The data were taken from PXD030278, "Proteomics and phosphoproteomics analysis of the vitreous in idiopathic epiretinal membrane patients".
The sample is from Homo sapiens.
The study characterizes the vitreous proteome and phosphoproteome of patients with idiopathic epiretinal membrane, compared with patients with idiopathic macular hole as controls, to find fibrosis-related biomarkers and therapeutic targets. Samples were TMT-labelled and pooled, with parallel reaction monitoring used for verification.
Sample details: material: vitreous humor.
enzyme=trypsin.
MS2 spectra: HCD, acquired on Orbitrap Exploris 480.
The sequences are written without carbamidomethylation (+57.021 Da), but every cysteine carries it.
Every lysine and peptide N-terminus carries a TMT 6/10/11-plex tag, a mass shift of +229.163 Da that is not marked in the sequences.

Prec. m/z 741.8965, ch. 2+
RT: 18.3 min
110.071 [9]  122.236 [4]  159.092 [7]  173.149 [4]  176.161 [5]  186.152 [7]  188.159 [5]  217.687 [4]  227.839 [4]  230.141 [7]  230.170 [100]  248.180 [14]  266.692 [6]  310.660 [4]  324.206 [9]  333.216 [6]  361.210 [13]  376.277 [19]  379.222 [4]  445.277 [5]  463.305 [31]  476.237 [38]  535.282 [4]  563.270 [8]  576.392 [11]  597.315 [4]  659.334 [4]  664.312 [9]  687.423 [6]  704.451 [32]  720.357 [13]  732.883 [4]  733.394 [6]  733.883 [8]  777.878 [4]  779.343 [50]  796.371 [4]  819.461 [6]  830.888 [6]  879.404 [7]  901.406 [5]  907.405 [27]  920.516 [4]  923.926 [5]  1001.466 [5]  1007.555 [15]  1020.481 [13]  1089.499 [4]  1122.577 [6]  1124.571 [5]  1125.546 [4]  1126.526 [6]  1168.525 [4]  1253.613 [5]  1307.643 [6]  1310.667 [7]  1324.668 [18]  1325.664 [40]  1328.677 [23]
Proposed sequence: MDSTDQISK
Reliability: very high
Elemental formula: C56[13C]8H109N13[15N]2O22S | Theoretical neutral mass: 1481.7801 Da | Precursor error: -1.1 ppm | Bonds covered: 8 of 8 | Protein: Interphotoreceptor matrix proteoglycan 2 (IMPG2, Q9BZV3) | Taxon: Homo sapiens | Precursor neutral mass: 1481.778 Da | Residues the ladder does not order: none
Fragment assignments:
230.170	intact tag
333.216	a1
361.210	b1
376.277	y1
463.305	y2
476.237	b2
535.282	a3
563.270	b3
576.392	y3
664.312	b4
687.423	y4-NH3
704.451	y4
732.883	prec-H2O++
733.394	prec-NH3++
779.343	b5
879.404	a6
907.405	b6
920.516	y6
1007.555	y7
1020.481	b7
1089.499	b8-H2O
1122.577	y8